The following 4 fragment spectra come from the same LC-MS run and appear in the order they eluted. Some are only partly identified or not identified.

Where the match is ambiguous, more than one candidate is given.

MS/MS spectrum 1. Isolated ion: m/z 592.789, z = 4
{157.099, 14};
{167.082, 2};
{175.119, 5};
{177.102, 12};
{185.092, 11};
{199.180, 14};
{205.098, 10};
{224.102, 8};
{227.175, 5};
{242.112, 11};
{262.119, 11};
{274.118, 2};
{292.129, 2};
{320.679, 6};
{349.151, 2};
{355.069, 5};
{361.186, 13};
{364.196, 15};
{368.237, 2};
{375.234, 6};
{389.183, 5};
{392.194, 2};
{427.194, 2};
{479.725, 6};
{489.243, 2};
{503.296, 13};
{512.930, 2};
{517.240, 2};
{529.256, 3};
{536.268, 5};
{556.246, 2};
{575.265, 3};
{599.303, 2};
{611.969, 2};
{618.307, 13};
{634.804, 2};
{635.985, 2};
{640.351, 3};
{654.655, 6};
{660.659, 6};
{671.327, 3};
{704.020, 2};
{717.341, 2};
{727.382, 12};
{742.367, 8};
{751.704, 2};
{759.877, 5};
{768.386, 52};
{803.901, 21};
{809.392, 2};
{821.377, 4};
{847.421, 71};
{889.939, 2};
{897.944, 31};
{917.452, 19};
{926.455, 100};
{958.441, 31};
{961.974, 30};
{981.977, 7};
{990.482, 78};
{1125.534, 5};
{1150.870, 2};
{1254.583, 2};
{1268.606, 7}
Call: SQTHRN(+0.98)EDSKLISEAAAHMNK
Confidence in the match: 40%
Other possibilities: SQTHRNEDSKLISEAAAHMNK at M+1 (25%); SQ(+0.98)THRNEDSKLISEAAAHMNK (10%)
Peak identities, taking the likeliest candidate:
y3 392.194
y9(2+) 479.725
y4 529.256
y10(2+) 536.268
y6 671.327
y7 742.367
y9 958.441

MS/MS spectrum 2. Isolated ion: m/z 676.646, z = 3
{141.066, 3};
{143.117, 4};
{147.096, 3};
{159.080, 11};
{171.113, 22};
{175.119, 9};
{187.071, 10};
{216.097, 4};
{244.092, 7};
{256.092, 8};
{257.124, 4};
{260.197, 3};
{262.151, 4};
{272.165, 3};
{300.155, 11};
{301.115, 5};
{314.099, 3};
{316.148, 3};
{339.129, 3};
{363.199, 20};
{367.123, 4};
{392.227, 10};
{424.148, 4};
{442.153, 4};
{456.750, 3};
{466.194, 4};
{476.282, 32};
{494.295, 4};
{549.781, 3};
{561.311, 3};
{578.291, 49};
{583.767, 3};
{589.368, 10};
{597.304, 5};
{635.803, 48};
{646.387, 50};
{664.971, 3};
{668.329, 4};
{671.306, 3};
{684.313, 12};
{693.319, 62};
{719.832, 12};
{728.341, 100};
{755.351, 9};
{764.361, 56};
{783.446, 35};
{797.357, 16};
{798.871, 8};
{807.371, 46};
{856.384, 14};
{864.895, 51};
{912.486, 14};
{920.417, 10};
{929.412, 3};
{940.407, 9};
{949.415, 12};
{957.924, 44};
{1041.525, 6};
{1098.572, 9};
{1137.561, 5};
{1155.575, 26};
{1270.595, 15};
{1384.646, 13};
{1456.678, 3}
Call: LGEN(+0.98)SAANDGGEEHGIITSR
Confidence in the match: 90%
Other possibilities: LGENSAAN(+0.98)DGGEEHGIITSR (5%)
Molecular formula: C81H130N26O35
Calculated monoisotopic mass: 2026.9192 Da
Peak identities, taking the likeliest candidate:
a2 143.117
b2 171.113
y1 175.119
GE internal 187.071
GGE internal 244.092
AAN internal 257.124
y2 262.151
b3 300.155
AND internal 301.115
y3 363.199
y7(2+) 392.227
y8(2+) 456.750
y4 476.282
y10(2+) 549.781
y11(2+) 578.291
y5 589.368
y12(2+) 635.803
y6 646.387
y13-NH3(2+) 684.313
y14-NH3(2+) 719.832
y14(2+) 728.341
y15-NH3(2+) 755.351
y7 783.446
y16-NH3(2+) 798.871
y16(2+) 807.371
y17-NH3(2+) 856.384
y17(2+) 864.895
y8 912.486
y18-H2O(2+) 920.417
y18(2+) 929.412
y19-NH3(2+) 949.415
y19(2+) 957.924
y9 1041.525
y11-H2O 1137.561
y11 1155.575
y12 1270.595
y13 1384.646

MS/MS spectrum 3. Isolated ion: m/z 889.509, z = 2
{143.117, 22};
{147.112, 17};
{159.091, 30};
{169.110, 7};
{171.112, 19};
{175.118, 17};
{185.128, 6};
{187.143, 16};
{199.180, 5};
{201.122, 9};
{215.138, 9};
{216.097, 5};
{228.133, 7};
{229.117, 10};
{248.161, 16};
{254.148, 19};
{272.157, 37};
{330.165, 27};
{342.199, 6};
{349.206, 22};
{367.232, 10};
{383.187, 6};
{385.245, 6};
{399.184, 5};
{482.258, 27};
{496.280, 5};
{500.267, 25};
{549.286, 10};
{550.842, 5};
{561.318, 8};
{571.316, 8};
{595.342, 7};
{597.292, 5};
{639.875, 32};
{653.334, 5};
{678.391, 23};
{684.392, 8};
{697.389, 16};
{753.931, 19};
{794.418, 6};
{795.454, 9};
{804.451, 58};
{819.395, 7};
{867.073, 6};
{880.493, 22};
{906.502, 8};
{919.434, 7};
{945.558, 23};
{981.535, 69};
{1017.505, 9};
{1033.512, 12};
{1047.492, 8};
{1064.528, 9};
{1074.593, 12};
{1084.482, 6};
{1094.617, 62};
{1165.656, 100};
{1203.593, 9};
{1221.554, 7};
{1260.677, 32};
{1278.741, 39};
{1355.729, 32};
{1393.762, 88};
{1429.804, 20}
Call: GITIDIALWK(+42.05)FETTK
Confidence in the match: 85%
Molecular formula: C85H136N18O23
Calculated monoisotopic mass: 1777.0026 Da
Peak identities:
a2 143.117
y1 147.112
Imm-W 159.091
b2 171.112
IA internal 185.128
IT-CO internal 187.143
ID-CO internal 201.122
IT internal 215.138
ID internal 229.117
y2 248.161
b3-H2O 254.148
b3 272.157
TID internal 330.165
IDI internal 342.199
y3 349.206
b4-H2O 367.232
b4 385.245
b5-H2O 482.258
b5 500.267
b6-H2O 595.342
y10(2+) 639.875
b7 684.392
y11(2+) 697.389
y12(2+) 753.931
y6 795.454
y13(2+) 804.451
parent-H2O(2+) 880.493
y7 981.535
y8 1094.617
y9 1165.656
y10 1278.741
y11 1393.762
b12 1429.804

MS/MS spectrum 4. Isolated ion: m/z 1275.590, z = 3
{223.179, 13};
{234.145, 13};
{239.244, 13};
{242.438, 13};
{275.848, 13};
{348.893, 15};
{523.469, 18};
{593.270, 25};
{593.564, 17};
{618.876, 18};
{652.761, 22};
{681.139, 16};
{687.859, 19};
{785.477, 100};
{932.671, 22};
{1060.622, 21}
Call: GLQYMEMEANLSNSEVDIDEDFSFFQPLDLISK
Confidence in the match: 60%
Peak identities:
y2 234.145
b5 593.270
y7 785.477
y9 1060.622

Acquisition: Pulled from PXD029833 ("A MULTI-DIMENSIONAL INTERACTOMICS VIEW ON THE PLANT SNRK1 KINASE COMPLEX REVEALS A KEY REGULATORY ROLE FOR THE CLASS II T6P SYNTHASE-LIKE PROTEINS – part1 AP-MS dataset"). Sample from Arabidopsis thaliana. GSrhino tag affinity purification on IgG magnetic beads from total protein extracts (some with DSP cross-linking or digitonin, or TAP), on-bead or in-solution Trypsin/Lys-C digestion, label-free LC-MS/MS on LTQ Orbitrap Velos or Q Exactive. Peptides were produced with trypsin as the protease.